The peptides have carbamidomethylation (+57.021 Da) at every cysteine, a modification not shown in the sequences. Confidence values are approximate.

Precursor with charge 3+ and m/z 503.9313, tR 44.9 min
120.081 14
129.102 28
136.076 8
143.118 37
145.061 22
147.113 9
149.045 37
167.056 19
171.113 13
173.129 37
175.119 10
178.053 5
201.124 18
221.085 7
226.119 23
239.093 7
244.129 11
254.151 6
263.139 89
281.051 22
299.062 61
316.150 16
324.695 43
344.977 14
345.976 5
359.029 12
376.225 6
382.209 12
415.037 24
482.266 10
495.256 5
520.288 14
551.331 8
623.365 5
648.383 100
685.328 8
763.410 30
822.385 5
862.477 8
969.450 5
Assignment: GIATVVFHHADGASK, probability 90%
Elemental formula: C67H104N20O20 | Error: -1.0 ppm | Explained intensity: 15% | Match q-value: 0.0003 | Neutral mass: 1508.772 Da | Order not shown by the fragments: G1-I2, A3-V6, H9-S14
Assigned peaks: 143.118: a2; 129.102: y1-H2O; 120.081: immonium F; 171.113: b2; 147.113: y1; 685.328: y7; 969.450: y9; 822.385: y8

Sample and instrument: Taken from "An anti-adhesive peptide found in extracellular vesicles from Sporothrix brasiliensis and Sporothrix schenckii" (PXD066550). Organism of origin: Sporothrix sp. EVs lyophilized, bead-lysed in 8 M urea, reduced (DTT), alkylated (iodoacetamide), trypsin-digested, stage-tip desalted; nanoLC C18 90-min gradient on Orbitrap Exploris 480, DDA with HCD. The digesting enzyme was trypsin. Data were collected with HCD fragmentation on Orbitrap Exploris 480.